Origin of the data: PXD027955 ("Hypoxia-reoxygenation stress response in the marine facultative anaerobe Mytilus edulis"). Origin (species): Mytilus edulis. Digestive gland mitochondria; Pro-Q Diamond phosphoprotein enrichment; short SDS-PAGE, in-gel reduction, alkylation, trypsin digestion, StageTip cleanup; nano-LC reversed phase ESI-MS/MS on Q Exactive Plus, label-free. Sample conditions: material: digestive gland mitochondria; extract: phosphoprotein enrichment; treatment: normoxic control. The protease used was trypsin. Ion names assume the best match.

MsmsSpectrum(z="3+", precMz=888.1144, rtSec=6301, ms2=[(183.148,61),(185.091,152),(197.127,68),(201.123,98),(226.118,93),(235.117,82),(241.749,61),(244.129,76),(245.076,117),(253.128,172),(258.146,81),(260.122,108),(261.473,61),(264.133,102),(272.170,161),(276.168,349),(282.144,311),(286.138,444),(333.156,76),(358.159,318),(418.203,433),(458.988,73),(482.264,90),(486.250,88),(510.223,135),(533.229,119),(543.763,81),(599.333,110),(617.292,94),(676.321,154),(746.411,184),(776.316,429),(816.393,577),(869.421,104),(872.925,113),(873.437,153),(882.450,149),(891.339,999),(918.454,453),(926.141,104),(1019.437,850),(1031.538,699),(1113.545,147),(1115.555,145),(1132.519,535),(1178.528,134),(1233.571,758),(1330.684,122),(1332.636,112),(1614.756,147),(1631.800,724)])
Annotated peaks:
418.203,y(3) +NER
533.229,y(4) +D
776.316,y(6) +QD
891.339,y(7) +D
1019.437,y(8) +K
510.223,y(8)(2+)
1132.519,y(9) +I
1233.571,y(10) +T
617.292,y(10)(2+)
1332.636,y(11) +V
1631.800,y(14) +PTT
816.393,y(14)(2+)
1115.555,y(19)(2+)
286.138,b(3) +DGL
676.321,b(6) +FKD
918.454,b(8) +EI
1031.538,b(9) +I
1330.684,b(12) +PTT
1614.756,y(14)-NH3
258.146,a(3)
201.123,int. TV
244.129,int. KD
245.076,int. DE
276.168,int. FK
358.159,int. DEI
Best hit: DGLFKDEIIPTTVTIKDQDDNER
Probability correct: 99%
Elemental formula: C114H184N30O43
Calculated monoisotopic mass: 2661.3134 Da
Precursor mass error: +3.0 ppm
Matched intensity: 75%
Bonds covered: 13 of 22
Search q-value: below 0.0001
Precursor neutral mass: 2661.321 Da